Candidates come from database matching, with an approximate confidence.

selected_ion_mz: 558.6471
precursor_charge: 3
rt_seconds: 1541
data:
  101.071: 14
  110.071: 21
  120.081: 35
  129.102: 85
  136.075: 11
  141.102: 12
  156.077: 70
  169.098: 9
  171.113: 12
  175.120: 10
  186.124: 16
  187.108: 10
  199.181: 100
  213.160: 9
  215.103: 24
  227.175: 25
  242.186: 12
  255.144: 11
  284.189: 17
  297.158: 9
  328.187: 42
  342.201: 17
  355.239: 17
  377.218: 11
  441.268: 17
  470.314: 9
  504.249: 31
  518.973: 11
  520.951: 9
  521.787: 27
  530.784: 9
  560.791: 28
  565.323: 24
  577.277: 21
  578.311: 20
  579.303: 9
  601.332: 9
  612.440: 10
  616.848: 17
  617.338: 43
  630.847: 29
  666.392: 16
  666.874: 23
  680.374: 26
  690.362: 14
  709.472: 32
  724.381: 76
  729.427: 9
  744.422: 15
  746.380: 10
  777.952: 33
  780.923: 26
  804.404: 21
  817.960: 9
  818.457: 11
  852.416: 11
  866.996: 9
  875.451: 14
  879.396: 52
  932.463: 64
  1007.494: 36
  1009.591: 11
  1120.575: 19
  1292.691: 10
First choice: IIDVILKGEDHVSVH (secure)
Formula: C75H124N20O23
Error: +2.8 ppm
Intensity explained: 46%
Bond coverage: 10 of 14
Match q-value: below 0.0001
Protein's organism: Akkermansia muciniphila
Neutral mass: 1672.919 Da
Labelled peaks: 199.18 is a2, 724.38 is y13(2+), 156.08 is y1, 879.40 is y8, 328.19 is internal IDV, 1007.49 is y9, 504.25 is y9(2+), 560.79 is y10(2+), 780.92 is y14(2+), 227.18 is b2, 215.10 is internal DV, 666.87 is b12(2+), 110.07 is immonium H, 1120.58 is y10, 441.27 is b4, 342.20 is b3, 186.12 is internal KG, 242.19 is internal LK, 255.14 is y2, 187.11 is internal VS, 213.16 is internal VI, 520.95 is y14(3+), 169.10 is internal VS-18

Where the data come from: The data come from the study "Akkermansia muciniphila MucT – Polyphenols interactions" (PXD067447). The sample originates from Akkermansia muciniphila ATCC BAA-835. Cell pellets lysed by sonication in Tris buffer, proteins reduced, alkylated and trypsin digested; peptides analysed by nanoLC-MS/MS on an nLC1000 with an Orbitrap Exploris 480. Experimental condition: strain: MucT (ATCC BAA-835); material: cells; medium: basal medium; treatment: vehicle control; time: 12 h. The protein sample was treated with trypsin for digestion. The instrument in this experiment was Orbitrap Exploris 480; ions were fragmented by HCD.